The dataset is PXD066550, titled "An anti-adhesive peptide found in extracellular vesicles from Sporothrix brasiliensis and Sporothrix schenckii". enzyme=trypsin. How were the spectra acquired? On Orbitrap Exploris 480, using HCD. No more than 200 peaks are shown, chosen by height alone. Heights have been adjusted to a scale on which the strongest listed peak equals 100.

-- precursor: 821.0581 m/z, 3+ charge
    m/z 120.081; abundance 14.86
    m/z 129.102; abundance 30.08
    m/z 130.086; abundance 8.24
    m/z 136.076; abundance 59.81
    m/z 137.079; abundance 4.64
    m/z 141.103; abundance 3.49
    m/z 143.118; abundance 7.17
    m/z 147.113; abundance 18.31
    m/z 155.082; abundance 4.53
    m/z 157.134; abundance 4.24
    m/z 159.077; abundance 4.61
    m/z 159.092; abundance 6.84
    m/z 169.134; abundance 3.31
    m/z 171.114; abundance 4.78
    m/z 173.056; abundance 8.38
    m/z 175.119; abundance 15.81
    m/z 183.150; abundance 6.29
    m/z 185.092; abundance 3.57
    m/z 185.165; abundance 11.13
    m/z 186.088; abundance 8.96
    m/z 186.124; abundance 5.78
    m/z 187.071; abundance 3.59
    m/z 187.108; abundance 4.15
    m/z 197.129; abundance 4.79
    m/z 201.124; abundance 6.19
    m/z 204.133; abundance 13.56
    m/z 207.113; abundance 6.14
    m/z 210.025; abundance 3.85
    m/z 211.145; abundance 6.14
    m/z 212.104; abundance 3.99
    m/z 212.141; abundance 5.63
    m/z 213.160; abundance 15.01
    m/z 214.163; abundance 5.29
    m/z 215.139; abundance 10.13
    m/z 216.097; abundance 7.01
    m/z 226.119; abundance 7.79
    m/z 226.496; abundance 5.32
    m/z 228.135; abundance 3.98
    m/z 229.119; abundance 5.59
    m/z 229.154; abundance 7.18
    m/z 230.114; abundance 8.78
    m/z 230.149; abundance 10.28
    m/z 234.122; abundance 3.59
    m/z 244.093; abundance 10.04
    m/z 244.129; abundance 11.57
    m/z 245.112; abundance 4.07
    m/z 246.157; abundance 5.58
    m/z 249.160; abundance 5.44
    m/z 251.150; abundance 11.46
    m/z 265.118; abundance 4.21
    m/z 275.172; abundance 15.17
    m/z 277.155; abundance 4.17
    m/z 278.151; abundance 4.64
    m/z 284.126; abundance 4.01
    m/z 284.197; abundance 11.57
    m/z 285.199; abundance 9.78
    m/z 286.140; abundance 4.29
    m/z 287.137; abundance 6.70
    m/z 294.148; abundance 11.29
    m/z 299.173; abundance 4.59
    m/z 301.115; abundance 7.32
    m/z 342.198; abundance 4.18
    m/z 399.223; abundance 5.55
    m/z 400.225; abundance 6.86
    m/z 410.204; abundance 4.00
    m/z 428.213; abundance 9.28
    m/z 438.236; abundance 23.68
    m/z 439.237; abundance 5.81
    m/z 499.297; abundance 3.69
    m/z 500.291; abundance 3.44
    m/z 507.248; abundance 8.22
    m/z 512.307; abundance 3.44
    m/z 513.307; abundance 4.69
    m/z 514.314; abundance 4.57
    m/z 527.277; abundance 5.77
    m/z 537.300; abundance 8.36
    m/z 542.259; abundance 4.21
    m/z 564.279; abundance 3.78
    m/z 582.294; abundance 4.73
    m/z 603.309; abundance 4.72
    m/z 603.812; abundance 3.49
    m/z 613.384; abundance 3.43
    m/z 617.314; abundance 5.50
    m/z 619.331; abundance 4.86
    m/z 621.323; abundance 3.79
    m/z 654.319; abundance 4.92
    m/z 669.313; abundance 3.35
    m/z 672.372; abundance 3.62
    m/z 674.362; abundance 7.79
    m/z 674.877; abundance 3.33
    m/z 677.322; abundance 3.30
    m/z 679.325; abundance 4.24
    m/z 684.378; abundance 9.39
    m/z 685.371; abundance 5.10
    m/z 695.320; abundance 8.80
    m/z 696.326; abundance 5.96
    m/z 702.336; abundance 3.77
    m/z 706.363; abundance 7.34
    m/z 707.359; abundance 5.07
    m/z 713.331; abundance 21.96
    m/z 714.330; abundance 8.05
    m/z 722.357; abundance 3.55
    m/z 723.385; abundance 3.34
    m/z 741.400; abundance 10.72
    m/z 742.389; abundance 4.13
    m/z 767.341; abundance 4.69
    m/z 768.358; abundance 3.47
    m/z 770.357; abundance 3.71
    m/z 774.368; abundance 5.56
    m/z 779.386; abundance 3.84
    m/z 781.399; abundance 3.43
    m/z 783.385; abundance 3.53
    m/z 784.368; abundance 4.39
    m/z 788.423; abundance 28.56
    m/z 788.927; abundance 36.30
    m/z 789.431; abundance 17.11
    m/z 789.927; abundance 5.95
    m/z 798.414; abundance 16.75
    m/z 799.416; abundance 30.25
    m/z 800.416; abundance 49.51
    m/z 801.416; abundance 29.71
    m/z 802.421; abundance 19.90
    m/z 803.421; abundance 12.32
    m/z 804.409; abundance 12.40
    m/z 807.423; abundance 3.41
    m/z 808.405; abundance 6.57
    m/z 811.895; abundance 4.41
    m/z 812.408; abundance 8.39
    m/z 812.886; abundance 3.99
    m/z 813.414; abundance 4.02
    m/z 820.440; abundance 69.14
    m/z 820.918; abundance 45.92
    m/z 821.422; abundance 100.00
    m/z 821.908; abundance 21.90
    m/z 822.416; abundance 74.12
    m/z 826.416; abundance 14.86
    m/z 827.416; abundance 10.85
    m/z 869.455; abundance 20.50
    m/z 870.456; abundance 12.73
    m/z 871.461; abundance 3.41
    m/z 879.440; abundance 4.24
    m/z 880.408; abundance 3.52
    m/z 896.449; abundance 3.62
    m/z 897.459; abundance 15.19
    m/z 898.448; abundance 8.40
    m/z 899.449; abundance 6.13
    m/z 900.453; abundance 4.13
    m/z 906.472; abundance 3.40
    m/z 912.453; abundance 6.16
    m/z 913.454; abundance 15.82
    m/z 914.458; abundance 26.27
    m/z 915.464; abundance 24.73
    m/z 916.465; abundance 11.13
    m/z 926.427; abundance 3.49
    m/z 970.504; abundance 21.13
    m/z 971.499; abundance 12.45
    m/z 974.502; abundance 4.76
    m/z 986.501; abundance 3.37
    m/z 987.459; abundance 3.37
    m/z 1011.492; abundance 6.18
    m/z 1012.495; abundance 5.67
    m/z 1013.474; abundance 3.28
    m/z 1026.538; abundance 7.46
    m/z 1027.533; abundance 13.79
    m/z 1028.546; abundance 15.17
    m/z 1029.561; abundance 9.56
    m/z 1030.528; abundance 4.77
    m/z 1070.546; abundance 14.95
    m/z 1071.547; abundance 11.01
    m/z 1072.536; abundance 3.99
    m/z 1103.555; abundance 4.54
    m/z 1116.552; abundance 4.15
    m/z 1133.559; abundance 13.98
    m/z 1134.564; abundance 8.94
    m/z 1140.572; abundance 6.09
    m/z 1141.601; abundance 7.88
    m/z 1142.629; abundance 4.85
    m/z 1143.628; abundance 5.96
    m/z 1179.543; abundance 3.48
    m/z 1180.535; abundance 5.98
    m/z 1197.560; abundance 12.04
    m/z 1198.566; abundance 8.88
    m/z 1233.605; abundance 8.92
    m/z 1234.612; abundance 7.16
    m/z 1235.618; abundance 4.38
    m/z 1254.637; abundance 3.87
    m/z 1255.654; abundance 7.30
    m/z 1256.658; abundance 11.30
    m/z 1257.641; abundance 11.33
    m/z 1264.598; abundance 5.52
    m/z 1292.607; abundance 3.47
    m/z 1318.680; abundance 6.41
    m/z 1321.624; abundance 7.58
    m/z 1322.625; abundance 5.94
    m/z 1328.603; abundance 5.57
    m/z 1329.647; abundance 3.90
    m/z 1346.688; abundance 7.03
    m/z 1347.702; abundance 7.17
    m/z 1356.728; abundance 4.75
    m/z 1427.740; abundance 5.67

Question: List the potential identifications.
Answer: LHTETMIANEGMYTGQFVYAGK, almost certain

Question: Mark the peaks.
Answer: [(120.081, "imm F"), (129.102, "y1-18"), (130.086, "y1-17"), (136.076, "imm Y"), (137.079, "imm Y iso1"), (147.113, "y1"), (186.124, "y2-18"), (187.108, "y2-17"), (204.133, "y2"), (251.150, "b2"), (275.172, "y3"), (287.137, "int. TGQ"), (299.173, "int. IAN"), (301.115, "int. NEG"), (428.213, "int. IANE"), (438.236, "y4"), (439.237, "y4 iso1"), (537.300, "y5"), (564.279, "b5-18"), (582.294, "b5"), (684.378, "y6"), (695.320, "b6-18"), (696.326, "b6-18 iso1"), (713.331, "b6"), (714.330, "b6 iso1"), (808.405, "b7-18"), (826.416, "b7"), (827.416, "b7 iso1"), (869.455, "y8"), (870.456, "y8 iso1"), (871.461, "y8 iso2"), (879.440, "b8-18"), (880.408, "b16-18^2+"), (897.459, "b8"), (970.504, "y9"), (971.499, "y9 iso1"), (1011.492, "b9"), (1012.495, "b9 iso1"), (1116.552, "y10-17"), (1133.559, "y10"), (1134.564, "y10 iso1"), (1179.543, "b11-18"), (1180.535, "b11-17"), (1197.560, "b11"), (1198.566, "b11 iso1"), (1264.598, "y11"), (1321.624, "y12"), (1322.625, "y12 iso1"), (1328.603, "b12")]

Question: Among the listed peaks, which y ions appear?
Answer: y1, y2, y3, y4, y5, y6, y8, y9, y10, y11 and y12.

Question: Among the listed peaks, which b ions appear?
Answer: b2, b5, b6, b7, b8, b9, b11 and b12.

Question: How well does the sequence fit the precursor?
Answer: The expected m/z is 821.0557, making the error +2.9 ppm.